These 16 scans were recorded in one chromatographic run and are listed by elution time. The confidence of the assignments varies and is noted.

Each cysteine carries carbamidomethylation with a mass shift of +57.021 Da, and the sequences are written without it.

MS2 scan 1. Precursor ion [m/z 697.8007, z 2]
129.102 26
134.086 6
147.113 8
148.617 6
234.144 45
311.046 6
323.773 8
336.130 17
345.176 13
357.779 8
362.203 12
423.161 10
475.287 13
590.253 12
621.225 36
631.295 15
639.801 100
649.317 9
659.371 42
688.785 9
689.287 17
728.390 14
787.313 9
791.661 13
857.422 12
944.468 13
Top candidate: QSHSES[Phospho]PSLQSK
ID confidence: very high
Close rivals: n/a
From protein: Serine/arginine repetitive matrix protein 2 (SRRM2, Q9UQ35)
Ions assigned:
- 234.144: y2
- 659.371: y6
- 129.102: y1-H2O
- 689.287: precursor-NH3²⁺
- 336.130: b3-NH3
- 728.390: y7-H3PO4
- 345.176: y3-NH3
- 475.287: y4
- 944.468: y9-H3PO4
- 362.203: y3
- 590.253: y10²⁺
- 423.161: b4-NH3
- 147.113: y1

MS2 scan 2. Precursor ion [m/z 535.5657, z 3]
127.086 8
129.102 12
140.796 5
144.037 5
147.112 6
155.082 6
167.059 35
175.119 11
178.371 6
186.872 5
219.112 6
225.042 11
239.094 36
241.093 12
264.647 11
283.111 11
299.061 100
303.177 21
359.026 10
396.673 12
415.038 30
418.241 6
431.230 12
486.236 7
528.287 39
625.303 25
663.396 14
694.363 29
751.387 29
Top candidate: GPGGSQGSQGPS[Phospho]PQGAR
ID confidence: high
Close rivals: n/a
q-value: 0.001
From protein: Non-structural maintenance of chromosomes element 3 homolog (NSMCE3, Q96MG7)
Ions assigned:
- 528.287: y5
- 694.363: y7-H3PO4
- 751.387: y8-H3PO4
- 303.177: y3
- 396.673: y7²⁺
- 431.230: y4
- 175.119: y1
- 264.647: y5²⁺
- 127.086: a2
- 155.082: b2

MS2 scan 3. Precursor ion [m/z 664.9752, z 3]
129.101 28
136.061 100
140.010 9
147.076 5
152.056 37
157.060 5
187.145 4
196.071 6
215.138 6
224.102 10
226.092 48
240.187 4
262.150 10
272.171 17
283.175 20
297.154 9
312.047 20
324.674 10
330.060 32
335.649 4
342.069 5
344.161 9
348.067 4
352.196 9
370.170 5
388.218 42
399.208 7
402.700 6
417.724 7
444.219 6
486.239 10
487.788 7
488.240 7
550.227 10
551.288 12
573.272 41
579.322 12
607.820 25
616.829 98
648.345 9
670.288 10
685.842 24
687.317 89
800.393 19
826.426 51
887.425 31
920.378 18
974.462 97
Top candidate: SSS[Phospho]PGKPQAVSSLNSSHSR
ID confidence: low
Close rivals: S[Phospho]SSPGKPQAVSSLNSSHSR - very low; SS[Phospho]SPGKPQAVSSLNSSHSR - very low
The fragments leave the site open.
From protein: AF4/FMR2 family member 4 (AFF4, Q9UHB7)
Ions assigned, assuming the first:
- 974.462: y9
- 687.317: y6
- 826.426: y16²⁺
- 573.272: y5
- 887.425: y8
- 283.175: int(PGK)
- 800.393: y7
- 920.378: b9
- 579.322: int(PGKPQA)
- 551.288: y16³⁺
- 486.239: y4
- 262.150: y2
- 670.288: y6-NH3
- 344.161: y6²⁺
- 297.154: int(PQA)
- 399.208: y3
- 444.219: y8²⁺
- 342.069: b3
- 157.060: b2-H2O
- 147.076: a2
- 335.649: y6-NH3²⁺

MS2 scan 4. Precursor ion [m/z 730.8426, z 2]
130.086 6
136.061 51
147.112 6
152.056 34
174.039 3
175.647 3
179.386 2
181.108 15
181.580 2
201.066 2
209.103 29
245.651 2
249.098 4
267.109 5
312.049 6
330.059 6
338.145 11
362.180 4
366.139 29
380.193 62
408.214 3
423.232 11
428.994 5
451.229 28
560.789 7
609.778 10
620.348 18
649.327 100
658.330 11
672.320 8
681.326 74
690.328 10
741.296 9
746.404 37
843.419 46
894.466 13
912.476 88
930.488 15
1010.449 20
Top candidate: IEHAPS[Phospho]PSSGGTLK
ID confidence: high
Close rivals: n/a
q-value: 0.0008
From protein: Cyclin-dependent kinase 13 (CDK13, Q14004)
Ions assigned:
- 912.476: y10-H3PO4
- 380.193: b3
- 746.404: y8
- 451.229: b4
- 1010.449: y10
- 423.232: a4
- 338.145: int(EHA)
- 609.778: y12²⁺
- 560.789: y12-H3PO4²⁺
- 147.112: y1
- 130.086: y1-NH3
- 362.180: b3-H2O
- 408.214: y9-H3PO4²⁺

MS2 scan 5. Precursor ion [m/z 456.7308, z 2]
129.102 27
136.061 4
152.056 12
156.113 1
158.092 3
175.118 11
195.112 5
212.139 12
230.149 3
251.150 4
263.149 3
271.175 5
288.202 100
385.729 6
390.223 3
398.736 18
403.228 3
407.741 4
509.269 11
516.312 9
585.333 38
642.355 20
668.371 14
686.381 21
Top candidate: KTS[Phospho]LDLR
ID confidence: very high
Close rivals: n/a
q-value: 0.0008
From protein: Ankyrin repeat domain-containing protein 2 (ANKRD2, Q9GZV1)
Ions assigned:
- 288.202: y2
- 585.333: y5-H3PO4
- 686.381: y6-H3PO4
- 212.139: b2-H2O
- 175.118: y1
- 516.312: y4
- 271.175: y2-NH3
- 407.741: precursor-H3PO4²⁺
- 403.228: y3
- 230.149: b2
- 158.092: y1-NH3

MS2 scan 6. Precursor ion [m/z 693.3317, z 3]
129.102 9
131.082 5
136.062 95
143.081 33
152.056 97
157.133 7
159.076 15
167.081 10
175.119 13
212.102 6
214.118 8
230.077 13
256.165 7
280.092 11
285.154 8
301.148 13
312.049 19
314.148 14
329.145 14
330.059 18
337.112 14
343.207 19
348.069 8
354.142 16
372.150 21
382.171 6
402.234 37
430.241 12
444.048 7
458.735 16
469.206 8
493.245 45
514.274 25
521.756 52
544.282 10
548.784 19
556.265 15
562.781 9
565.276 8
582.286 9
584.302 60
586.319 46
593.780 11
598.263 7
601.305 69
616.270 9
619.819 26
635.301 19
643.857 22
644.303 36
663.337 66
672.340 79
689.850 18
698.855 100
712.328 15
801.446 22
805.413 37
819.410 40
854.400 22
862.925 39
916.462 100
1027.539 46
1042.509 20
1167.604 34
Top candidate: AALDGGVASAAS[Phospho]PESKPSPGTK
ID confidence: very high
Close rivals: n/a
From protein: Beta/gamma crystallin domain-containing protein 1 (CRYBG1, Q9Y4K1)
Ions assigned:
- 698.855: y15-H3PO4²⁺
- 663.337: y14-H3PO4²⁺
- 584.302: b7
- 1027.539: y10
- 586.319: y6
- 862.925: y19-H3PO4²⁺
- 402.234: y4
- 805.413: y18-H3PO4²⁺
- 1167.604: y12-H3PO4
- 143.081: b2
- 619.819: y13-H3PO4²⁺
- 514.274: y10²⁺
- 854.400: y18²⁺
- 801.446: y8
- 548.784: y11-H3PO4²⁺
- 712.328: y14²⁺
- 329.145: int(DGGV)
- 230.077: int(DGG)
- 301.148: int(ASAA)
- 129.102: y1-H2O
- 285.154: int(GGVA)
- 214.118: int(GGV)
- 256.165: b3

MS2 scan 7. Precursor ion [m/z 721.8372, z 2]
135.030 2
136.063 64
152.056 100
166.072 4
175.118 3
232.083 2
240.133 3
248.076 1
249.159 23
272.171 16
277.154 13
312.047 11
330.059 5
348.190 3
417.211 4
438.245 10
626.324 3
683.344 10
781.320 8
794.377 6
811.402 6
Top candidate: YIASVQGSTPS[Phospho]PR
ID confidence: high
Close rivals: YIASVQGST[Phospho]PSPR - very low
The fragments leave the site open.
From protein: E3 SUMO-protein ligase RanBP2 (RANBP2, P49792)
Ions assigned, assuming the first:
- 249.159: a2
- 272.171: y2
- 277.154: b2
- 438.245: y4-H3PO4
- 683.344: y7-H3PO4
- 781.320: y7
- 811.402: y8-H3PO4
- 417.211: b4-H2O
- 348.190: b3
- 626.324: y6-H3PO4
- 175.118: y1

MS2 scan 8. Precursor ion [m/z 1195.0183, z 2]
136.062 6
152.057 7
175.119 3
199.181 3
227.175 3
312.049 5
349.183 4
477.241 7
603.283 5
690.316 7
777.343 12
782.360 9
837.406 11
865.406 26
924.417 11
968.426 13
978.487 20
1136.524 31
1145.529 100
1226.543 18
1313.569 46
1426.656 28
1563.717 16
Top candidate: LLEGEDAHLSSSQFSSGS[Phospho]QSSR
ID confidence: moderate
Close rivals: LLEGEDAHLSSSQFSS[Phospho]GSQSSR - very low
The fragments leave the site open.
From protein: Keratin, type I cytoskeletal 14 (KRT14, P02533)
Ions assigned, assuming the first:
- 1313.569: y13-H3PO4
- 1426.656: y14-H3PO4
- 865.406: b8
- 978.487: b9
- 1226.543: y12-H3PO4
- 1563.717: y15-H3PO4
- 968.426: y19-H3PO4²⁺
- 777.343: y8-H3PO4
- 837.406: a8
- 924.417: y9-H3PO4
- 782.360: y15-H3PO4²⁺
- 690.316: y7-H3PO4
- 477.241: y4
- 603.283: y6-H3PO4
- 349.183: y3
- 227.175: b2
- 175.119: y1
- 199.181: a2

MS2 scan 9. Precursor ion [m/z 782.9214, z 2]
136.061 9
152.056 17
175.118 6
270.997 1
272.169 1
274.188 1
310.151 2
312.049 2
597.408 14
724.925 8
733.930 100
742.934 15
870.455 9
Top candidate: [Acetyl]-ASHLRPPS[Phospho]PLLVR
ID confidence: high
Close rivals: n/a
From protein: E3 ubiquitin-protein ligase DTX3L (DTX3L, Q8TDB6)
Ions assigned:
- 733.930: precursor-H3PO4²⁺
- 597.408: y5
- 870.455: b8-H3PO4
- 175.118: y1
- 310.151: a3
- 274.188: y2

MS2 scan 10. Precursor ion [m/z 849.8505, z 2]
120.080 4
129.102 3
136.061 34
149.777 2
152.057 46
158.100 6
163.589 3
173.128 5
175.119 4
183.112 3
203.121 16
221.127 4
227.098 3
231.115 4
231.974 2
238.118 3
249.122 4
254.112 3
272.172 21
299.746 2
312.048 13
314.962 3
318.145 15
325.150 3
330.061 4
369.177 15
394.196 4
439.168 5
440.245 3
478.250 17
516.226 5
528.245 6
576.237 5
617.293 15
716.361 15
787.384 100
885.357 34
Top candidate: TFS[Phospho]LDAVPPDHS[Phospho]PR
ID confidence: high
Close rivals: T[Phospho]FSLDAVPPDHS[Phospho]PR - very low
The fragments leave the site open.
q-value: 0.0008
From protein: Rhotekin (RTKN, Q9BST9)
Ions assigned, assuming the first:
- 787.384: y7-H3PO4
- 885.357: y7
- 272.172: y2
- 478.250: y4-H3PO4
- 716.361: b7-H3PO4
- 617.293: b6-H3PO4
- 318.145: b3-H3PO4
- 528.245: y9²⁺
- 576.237: y4
- 439.168: y3
- 394.196: y7-H3PO4²⁺
- 249.122: b2
- 120.080: F immonium
- 175.119: y1
- 221.127: a2
- 231.115: b2-H2O

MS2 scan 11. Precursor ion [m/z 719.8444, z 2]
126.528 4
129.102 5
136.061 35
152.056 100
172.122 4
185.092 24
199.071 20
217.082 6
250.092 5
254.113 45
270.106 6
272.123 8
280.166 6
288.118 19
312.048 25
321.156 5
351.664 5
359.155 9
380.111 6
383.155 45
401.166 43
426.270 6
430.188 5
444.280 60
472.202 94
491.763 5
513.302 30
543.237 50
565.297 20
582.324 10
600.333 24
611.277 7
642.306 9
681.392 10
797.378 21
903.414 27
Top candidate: [Acetyl]-AASEAAVVSS[Phospho]PSLK
ID confidence: very high
Close rivals: n/a
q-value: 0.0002
From protein: Pseudouridylate synthase TRUB1 (TRUB1, Q8WWH5)
Ions assigned:
- 472.202: b5
- 444.280: y4
- 543.237: b6
- 254.113: b3-H2O
- 383.155: b4-H2O
- 401.166: b4
- 513.302: y5-H3PO4
- 185.092: b2
- 600.333: y6-H3PO4
- 797.378: y7
- 199.071: int(SE-H2O)
- 288.118: int(ASE)
- 359.155: int(ASEA)
- 642.306: b7
- 272.123: b3
- 611.277: y5
- 217.082: int(SE)
- 426.270: y4-H2O
- 270.106: int(ASE-H2O)
- 129.102: y1-H2O

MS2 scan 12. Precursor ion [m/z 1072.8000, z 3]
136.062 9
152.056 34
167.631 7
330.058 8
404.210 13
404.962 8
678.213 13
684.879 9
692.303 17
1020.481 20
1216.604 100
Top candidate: TETYVEANMGLNPSS[Phospho]PNDPVTNICQAADK
ID confidence: low
Close rivals: TETYVEANMGLNPS[Phospho]SPNDPVTNICQAADK - very low
The fragments leave the site open.
Ions assigned, assuming the first:
- 1216.604: y11
- 1020.481: y9
- 692.303: y6
- 404.210: y4
- 678.213: int(PSS[Phospho]PND)

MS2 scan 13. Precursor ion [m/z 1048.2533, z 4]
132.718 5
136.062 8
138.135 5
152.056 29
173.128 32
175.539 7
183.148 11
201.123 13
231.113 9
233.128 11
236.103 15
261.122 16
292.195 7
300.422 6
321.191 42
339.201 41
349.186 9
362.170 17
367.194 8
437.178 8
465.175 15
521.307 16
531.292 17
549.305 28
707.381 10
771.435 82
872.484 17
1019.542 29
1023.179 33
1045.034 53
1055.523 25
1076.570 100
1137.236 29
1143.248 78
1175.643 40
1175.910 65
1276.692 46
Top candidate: TVSS[Phospho]PIPYTPS[Phospho]PSSSRPISPGLSYASHTVGFTPPTSLTR
ID confidence: very low
Close rivals: TVSS[Phospho]PIPYTPSPSSSRPIS[Phospho]PGLSYASHTVGFTPPTSLTR - very low; TVSS[Phospho]PIPYT[Phospho]PSPSSSRPISPGLSYASHTVGFTPPTSLTR - very low
The fragments leave the site open.
Ions assigned, assuming the first:
- 1076.570: y10
- 771.435: y7
- 1175.910: y33³⁺
- 1045.034: y20²⁺
- 1276.692: y12
- 1175.643: y11
- 1023.179: y29³⁺
- 173.128: a2
- 1019.542: y9
- 1055.523: y30³⁺
- 872.484: y8
- 362.170: int(PYT)
- 261.122: int(PY)
- 465.175: int(SS[Phospho]PI)
- 201.123: b2
- 233.128: int(PY-CO)
- 707.381: y13²⁺

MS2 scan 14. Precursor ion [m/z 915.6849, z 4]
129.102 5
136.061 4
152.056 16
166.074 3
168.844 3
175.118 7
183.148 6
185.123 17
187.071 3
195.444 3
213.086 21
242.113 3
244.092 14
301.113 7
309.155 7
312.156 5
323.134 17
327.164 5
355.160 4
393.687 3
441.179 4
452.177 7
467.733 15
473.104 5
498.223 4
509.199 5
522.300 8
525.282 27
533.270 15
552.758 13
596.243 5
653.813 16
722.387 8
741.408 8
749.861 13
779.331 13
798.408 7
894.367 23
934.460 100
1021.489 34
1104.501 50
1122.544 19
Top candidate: LAALKDEPQT[Phospho]VPDVPSFGESPPLSPIDMDTQER
ID confidence: low
Close rivals: LAALKDEPQTVPDVPSFGES[Phospho]PPLSPIDMDTQER - very low; LAALKDEPQTVPDVPS[Phospho]FGESPPLSPIDMDTQER - very low
The fragments leave the site open.
From protein: Transcription factor JunD (JUND, P17535)
Ions assigned, assuming the first:
- 1104.501: y9
- 525.282: b10-H3PO4²⁺
- 894.367: y7
- 533.270: y4
- 749.861: y13²⁺
- 552.758: y9²⁺
- 779.331: y6
- 741.408: b7
- 175.118: y1
- 312.156: int(VPD)
- 355.160: int(EPQ)

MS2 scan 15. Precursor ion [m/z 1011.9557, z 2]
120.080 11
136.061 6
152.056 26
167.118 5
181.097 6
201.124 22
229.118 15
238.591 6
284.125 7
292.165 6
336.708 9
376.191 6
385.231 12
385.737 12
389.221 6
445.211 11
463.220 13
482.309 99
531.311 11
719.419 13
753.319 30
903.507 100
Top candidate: DLFSLDSEDPSPAS[Phospho]PPLR
ID confidence: moderate
Close rivals: DLFSLDSEDPS[Phospho]PASPPLR - very low
The fragments leave the site open.
From protein: PAXIP1-associated glutamate-rich protein 1 (PAGR1, Q9BTK6)
Ions assigned, assuming the first:
- 903.507: y9-H3PO4
- 482.309: y4
- 201.124: a2
- 229.118: b2
- 463.220: b4
- 719.419: y7-H3PO4
- 120.080: F immonium
- 445.211: b4-H2O
- 376.191: b3

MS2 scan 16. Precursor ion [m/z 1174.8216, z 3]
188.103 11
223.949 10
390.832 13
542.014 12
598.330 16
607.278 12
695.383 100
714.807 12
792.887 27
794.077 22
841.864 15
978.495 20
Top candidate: DPDS[Phospho]NPYSLLDTSEPEPPVDS[Phospho]EPGEPPPASAR
ID confidence: very low
Close rivals: DPDSNPYSLLDTS[Phospho]EPEPPVDS[Phospho]EPGEPPPASAR - very low; DPDSNPYS[Phospho]LLDTSEPEPPVDS[Phospho]EPGEPPPASAR - very low; DPDSNPYSLLDT[Phospho]SEPEPPVDS[Phospho]EPGEPPPASAR - very low
The fragments leave the site open.
Ions assigned, assuming the first:
- 695.383: y7
- 792.887: y16-H3PO4²⁺
- 978.495: y10
- 598.330: y6
- 841.864: y16²⁺

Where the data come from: Biological source: Homo sapiens. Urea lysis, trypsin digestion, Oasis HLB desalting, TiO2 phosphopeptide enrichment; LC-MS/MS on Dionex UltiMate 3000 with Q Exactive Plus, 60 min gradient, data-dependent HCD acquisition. The digest was prepared with trypsin. Instrument of acquisition: Q Exactive Plus.